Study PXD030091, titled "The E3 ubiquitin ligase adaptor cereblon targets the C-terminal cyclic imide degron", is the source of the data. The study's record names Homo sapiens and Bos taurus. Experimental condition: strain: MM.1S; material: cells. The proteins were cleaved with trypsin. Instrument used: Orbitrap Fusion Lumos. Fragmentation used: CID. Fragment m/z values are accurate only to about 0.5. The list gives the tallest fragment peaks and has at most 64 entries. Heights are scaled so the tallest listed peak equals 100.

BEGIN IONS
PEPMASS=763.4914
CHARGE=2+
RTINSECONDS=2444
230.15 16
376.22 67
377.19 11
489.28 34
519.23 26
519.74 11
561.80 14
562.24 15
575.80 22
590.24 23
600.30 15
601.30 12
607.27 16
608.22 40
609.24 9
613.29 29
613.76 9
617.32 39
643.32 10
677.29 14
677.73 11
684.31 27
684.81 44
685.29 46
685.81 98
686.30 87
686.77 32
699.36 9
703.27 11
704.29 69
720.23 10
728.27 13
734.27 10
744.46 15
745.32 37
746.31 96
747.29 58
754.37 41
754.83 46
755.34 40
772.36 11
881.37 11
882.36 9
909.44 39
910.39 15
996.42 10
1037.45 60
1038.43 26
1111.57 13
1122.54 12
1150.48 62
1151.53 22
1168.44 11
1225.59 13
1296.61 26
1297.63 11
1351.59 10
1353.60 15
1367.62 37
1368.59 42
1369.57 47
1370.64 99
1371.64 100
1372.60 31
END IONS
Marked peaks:
* 376.22 = y1
* 377.19 = y1 13C
* 489.28 = y2
* 519.23 = b5^2
* 575.80 = b6^2
* 600.30 = y3-17
* 613.29 = y6^2
* 617.32 = y3
* 744.46 = a3
* 772.36 = b3
* 909.44 = b4
* 910.39 = b4 13C
* 1037.45 = b5
* 1038.43 = b5 13C
* 1111.57 = y5
* 1150.48 = b6
* 1151.53 = b6 13C
* 1225.59 = y6
Sequence: [TMT6plex]-ANK[TMT6plex]HQIK[TMT6plex] (almost certain, 99%)
Modified residues: a TMT 6/10/11-plex tag on the N-terminus, a TMT 6/10/11-plex tag on K3 and a TMT 6/10/11-plex tag on K7; Molecular formula: C60[13C]12H123N16[15N]3O16; Calculated mass: 1524.9709 Da; Error: -1.7 ppm; Explained intensity: 26%; Bond coverage: 6 of 6; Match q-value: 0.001; Residues the ladder does not order: none